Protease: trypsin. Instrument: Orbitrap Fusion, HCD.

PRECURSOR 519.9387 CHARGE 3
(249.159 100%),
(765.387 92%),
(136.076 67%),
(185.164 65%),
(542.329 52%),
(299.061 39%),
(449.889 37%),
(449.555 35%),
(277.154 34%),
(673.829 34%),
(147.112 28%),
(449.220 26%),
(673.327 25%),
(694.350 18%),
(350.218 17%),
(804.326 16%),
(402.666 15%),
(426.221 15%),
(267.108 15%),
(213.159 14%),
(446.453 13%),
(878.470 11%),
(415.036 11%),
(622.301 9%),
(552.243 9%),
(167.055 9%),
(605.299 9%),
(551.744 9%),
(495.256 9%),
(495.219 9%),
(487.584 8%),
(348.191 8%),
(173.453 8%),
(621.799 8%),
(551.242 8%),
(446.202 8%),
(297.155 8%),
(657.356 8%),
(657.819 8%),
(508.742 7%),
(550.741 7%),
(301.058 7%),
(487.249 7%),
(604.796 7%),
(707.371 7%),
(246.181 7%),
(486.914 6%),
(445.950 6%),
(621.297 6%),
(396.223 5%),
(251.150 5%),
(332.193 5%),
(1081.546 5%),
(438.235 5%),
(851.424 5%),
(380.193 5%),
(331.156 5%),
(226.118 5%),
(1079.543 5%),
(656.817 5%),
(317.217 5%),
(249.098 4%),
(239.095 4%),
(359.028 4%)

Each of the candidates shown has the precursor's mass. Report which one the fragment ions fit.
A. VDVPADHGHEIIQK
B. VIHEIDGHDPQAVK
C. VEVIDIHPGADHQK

Select B (VIHEIDGHDPQAVK).

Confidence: 0.99
Fragment matches: 147.11 y1; 185.16 a2; 213.16 b2; 246.18 y2; 297.16 internal-PQA; 317.22 y3; 350.22 b3; 380.19 internal-IHE; 396.22 internal-PQAV; 426.22 y8++; 449.22 y12+++; 449.56 y12+++ iso1; 449.89 y12+++ iso2; 486.91 y13+++; 487.25 y13+++ iso1; 487.58 y13+++ iso2; 495.22 internal-HEID; 508.74 b9++; 542.33 y5; 604.80 y11++; 605.30 y11++ iso1; 621.30 b11++; 621.80 b11++ iso1; 622.30 b11++ iso2; 656.82 b12++; 657.36 y6; 673.33 y12++; 673.83 y12++ iso1; 707.37 b6; 1079.54 y10